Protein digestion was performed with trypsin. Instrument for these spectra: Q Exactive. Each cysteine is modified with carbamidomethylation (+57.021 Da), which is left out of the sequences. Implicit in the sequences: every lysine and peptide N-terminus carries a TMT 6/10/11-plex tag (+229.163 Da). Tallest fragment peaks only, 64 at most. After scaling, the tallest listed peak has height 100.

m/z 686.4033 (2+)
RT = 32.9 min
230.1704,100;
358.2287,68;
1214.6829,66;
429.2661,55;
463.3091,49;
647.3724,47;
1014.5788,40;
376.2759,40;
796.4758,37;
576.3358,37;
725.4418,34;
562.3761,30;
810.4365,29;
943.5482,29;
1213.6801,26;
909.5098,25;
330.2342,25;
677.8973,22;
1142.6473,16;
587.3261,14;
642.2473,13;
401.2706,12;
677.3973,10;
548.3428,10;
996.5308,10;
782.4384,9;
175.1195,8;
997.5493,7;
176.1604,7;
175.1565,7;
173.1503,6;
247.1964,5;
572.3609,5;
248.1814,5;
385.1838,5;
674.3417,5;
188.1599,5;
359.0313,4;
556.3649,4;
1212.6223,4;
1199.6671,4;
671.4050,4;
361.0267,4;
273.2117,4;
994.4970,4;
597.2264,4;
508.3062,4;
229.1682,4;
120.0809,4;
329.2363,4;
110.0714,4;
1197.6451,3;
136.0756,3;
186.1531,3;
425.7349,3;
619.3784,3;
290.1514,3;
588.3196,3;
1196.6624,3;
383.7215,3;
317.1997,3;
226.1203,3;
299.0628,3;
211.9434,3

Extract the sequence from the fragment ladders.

The precursor, m/z 686.4033 with charge state 2+, has neutral mass 1370.792 Da.

Reading from the C-terminal end, the y series starts at water plus a proton (19.018):
y1 376.2759: +357.2581 = K(+229.16)
y2 463.3091: +87.0332 = S
y3 562.3761: +99.0670 = V
y4 725.4418: +163.0657 = Y
y5 796.4758: +71.0340 = A
y6 943.5482: +147.0724 = F
y7 1014.5788: +71.0306 = A
Remaining mass between the last y ion and MH+: 357.22 = Q with the terminal +229.16

b series, reading in from the N-terminus, initial value a proton (1.007):
b1 358.2287: +357.2214 = Q with the terminal +229.16
b2 429.2661: +71.0374 = A
b3 576.3358: +147.0697 = F
b4 647.3724: +71.0366 = A
b5 810.4365: +163.0641 = Y
b6 909.5098: +99.0733 = V
b7 996.5308: +87.0210 = S
(MH+ - H2O) less the final b ion: 357.26 = K(+229.16)

QAFAYVSK is the matched peptide, and its calculated mass is 1370.796 Da.

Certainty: 99%
Labelled peaks:
* 120.0809 = imm. F
* 136.0756 = imm. Y
* 230.1704 = tag ion
* 290.1514 = AFA internal
* 330.2342 = a1
* 358.2287 = b1
* 376.2759 = y1
* 401.2706 = a2
* 429.2661 = b2
* 463.3091 = y2
* 548.3428 = a3
* 562.3761 = y3
* 576.3358 = b3
* 619.3784 = a4
* 647.3724 = b4
* 677.3973 = parent-H2O++
* 677.8973 = parent-NH3++
* 725.4418 = y4
* 782.4384 = a5
* 796.4758 = y5
* 810.4365 = b5
* 909.5098 = b6
* 943.5482 = y6
* 996.5308 = b7
* 997.5493 = y7-NH3
* 1014.5788 = y7